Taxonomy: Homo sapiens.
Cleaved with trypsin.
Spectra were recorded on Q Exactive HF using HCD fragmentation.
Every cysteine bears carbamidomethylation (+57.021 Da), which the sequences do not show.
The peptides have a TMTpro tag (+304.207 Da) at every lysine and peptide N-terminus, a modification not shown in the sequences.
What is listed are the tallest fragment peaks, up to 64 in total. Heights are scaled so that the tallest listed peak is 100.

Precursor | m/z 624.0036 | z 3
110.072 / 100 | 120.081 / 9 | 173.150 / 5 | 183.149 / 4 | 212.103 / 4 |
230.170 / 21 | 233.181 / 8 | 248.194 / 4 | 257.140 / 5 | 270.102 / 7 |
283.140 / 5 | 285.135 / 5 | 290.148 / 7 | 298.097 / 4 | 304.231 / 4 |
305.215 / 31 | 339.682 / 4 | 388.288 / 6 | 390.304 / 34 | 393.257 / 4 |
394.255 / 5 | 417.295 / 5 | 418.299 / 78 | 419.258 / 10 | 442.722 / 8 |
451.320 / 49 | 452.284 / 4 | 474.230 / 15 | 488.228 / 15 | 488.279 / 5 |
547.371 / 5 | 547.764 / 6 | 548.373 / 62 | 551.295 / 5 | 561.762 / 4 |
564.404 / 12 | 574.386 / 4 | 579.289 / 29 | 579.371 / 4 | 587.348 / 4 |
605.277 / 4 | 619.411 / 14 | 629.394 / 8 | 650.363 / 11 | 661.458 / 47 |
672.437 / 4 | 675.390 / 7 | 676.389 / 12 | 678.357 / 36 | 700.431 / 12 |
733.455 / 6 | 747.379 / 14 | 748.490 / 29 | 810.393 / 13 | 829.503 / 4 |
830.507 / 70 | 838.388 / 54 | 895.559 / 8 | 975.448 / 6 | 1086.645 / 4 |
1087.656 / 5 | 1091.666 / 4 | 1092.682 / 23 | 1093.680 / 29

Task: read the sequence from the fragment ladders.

Precursor neutral mass is 1868.989 Da (m/z 624.0036, charge state 3+).

y series from the C-terminal end, starting value H2O + H+ (19.018):
y1 451.320: +432.302 = K(+304.21)
y2 564.404: +113.084 = L/I
y3 661.458: +97.054 = P
y4 748.490: +87.032 = S
y5 895.559: +147.069 = F
Difference between MH+ and the last y ion: 974.44 = an open gap

b ladder from the N-terminus, baseline proton = 1.007:
b1 419.258: +418.251 = N with the terminal +304.21
b2 579.289: +160.031 = C(+57.02)
b3 678.357: +99.068 = V
b4 838.388: +160.031 = C(+57.02)
b5 975.448: +137.060 = H

Result: NCVCHFSPLK, 1868.989 Da (calculated). Note that the steps do not separate L from I.

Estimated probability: 0.99
Annotated peaks:
ion	m/z
Imm-H	110.072
Imm-F	120.081
internal HF-CO	257.140
internal CH-CO	270.102
internal HF	285.135
internal CH	298.097
whole tag	305.215
b_1	419.258
y_1	451.320
b_5²⁺	488.228
a_2	551.295
b_6²⁺	561.762
y_2	564.404
b_2	579.289
b_7²⁺	605.277
a_3	650.363
y_3	661.458
b_3	678.357
y_4	748.490
a_4	810.393
b_4	838.388
y_5	895.559
b_5	975.448